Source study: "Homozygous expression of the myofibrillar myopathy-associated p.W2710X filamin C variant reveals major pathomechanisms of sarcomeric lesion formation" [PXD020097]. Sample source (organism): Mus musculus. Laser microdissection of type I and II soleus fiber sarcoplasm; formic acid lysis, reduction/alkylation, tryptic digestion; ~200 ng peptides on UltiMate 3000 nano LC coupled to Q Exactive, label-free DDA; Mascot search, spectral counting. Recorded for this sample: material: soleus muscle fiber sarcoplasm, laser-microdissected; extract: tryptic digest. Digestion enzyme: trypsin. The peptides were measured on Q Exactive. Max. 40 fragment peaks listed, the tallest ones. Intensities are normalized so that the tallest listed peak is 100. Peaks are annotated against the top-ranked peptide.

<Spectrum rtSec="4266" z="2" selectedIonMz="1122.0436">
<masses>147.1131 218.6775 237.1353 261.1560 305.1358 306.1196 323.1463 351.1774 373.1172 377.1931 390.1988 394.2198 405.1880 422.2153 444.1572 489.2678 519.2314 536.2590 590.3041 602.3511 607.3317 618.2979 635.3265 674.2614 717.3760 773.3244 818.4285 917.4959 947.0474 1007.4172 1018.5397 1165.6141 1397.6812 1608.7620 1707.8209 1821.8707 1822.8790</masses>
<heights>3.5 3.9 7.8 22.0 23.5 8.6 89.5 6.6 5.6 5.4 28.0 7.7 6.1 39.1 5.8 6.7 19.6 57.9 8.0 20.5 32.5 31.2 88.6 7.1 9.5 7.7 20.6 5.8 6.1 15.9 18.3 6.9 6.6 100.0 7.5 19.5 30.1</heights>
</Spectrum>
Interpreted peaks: [(1608.7620, "y15"), (323.1463, "b3"), (635.3265, "b6"), (536.2590, "b5"), (422.2153, "b4"), (607.3317, "a6"), (618.2979, "b6-NH3"), (1822.8790, "y17 M+1"), (390.1988, "y4"), (305.1358, "b3-H2O"), (261.1560, "y3"), (818.4285, "y8"), (602.3511, "y6"), (519.2314, "b5-NH3"), (1821.8707, "y17"), (1018.5397, "y10"), (717.3760, "y7"), (306.1196, "b3-NH3"), (237.1353, "int HV"), (394.2198, "a4"), (1707.8209, "y16"), (1165.6141, "y11"), (489.2678, "y5"), (351.1774, "int NHV"), (405.1880, "b4-NH3"), (917.4959, "y9"), (444.1572, "int PDC[Carbamidomethyl]A"), (373.1172, "int PDC[Carbamidomethyl]"), (147.1131, "y1")]
Suggested sequence: ANHVNVPDC[Carbamidomethyl]AFTVTDLVEGGK, 0.99
Mods: carbamidomethylation on C9 | Molecular formula: C96H151N27O33S | Calculated monoisotopic mass: 2242.0688 Da | Precursor mass error: +1.7 ppm | Precursor neutral mass: 2242.073 Da